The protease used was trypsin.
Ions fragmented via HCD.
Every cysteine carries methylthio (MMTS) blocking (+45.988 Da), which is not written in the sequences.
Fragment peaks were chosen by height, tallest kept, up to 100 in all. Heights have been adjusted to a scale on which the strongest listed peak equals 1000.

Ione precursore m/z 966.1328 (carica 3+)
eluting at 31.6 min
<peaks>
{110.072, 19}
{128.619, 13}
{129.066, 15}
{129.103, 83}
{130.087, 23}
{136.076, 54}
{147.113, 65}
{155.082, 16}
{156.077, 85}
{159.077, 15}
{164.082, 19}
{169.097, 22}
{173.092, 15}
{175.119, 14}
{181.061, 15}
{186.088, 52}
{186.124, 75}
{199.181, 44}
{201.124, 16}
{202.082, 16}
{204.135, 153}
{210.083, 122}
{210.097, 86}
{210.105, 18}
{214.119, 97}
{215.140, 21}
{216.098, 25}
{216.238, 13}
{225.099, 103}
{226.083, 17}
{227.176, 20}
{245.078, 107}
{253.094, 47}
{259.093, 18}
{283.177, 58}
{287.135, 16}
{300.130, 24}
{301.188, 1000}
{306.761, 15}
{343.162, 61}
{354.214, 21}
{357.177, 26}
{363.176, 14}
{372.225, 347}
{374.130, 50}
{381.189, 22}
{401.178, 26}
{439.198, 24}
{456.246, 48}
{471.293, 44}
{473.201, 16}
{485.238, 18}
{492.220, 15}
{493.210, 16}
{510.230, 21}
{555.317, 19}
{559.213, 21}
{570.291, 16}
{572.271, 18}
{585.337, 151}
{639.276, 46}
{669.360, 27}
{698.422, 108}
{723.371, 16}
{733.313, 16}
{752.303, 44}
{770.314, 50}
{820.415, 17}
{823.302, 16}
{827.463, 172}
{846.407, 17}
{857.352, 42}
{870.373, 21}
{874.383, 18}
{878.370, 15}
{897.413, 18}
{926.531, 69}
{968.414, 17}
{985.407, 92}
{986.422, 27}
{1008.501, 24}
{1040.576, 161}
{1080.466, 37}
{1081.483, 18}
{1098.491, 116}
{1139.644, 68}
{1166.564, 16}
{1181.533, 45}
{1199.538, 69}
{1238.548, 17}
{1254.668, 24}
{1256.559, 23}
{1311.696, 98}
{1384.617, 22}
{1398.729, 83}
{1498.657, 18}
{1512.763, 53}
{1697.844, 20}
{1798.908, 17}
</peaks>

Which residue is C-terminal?
Residue: lysine (K).

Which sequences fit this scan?
N[+0.9840]HKEEMSQLTGQNSGDVNVEINVAPGK, probability 0.90

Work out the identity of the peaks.
H immonium (110.072), y1-H2O (129.103), y1-NH3 (130.087), y1 (147.113), int(PG) (155.082), int(TG) (159.077), int(AP) (169.097), int(GQ) (186.088), y2-H2O (186.124), int(NS) (202.082), y2 (204.135), int(VN) (214.119), int(LT) (215.140), int(SQ) (216.098), a2 (225.099), b2 (253.094), int(EE) (259.093), y3-H2O (283.177), int(TGQ) (287.135), int(GQN) (300.130), y3 (301.188), int(NVE) (343.162), y4-H2O (354.214), int(EIN) (357.177), b3-H2O (363.176), y4 (372.225), int(NSGD) (374.130), b3 (381.189), int(TGQN) (401.178), int(NVEI) (456.246), y5 (471.293), b4-H2O (492.220), b8++ (493.210), b4 (510.230), y6 (585.337), b5 (639.276), y7 (698.422), b6-H2O (752.303), b6 (770.314), y8 (827.463), b7 (857.352), b16-H2O++ (870.373), y9 (926.531), b8 (985.407), y10 (1040.576), b9 (1098.491), y11 (1139.644), b10-H2O (1181.533), b10 (1199.538), b11-H2O (1238.548), y12 (1254.668), b11 (1256.559), y13 (1311.696), b12 (1384.617), y14 (1398.729), b13 (1498.657), y15 (1512.763), y17 (1697.844), y18 (1798.908)

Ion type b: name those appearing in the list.
b2, b3, b4, b5, b6, b7, b8, b9, b10, b11, b12 and b13.

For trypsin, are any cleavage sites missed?
The enzyme failed to cut after K3, giving a count of 1.

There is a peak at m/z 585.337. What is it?
Ion: y6. m/z: 585.337. Corresponds to the last 6 residues (NVAPGK), charge 1+.

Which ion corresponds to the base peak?
The ion y3 accounts for m/z 301.188: the last 3 residues (PGK), charge 1+.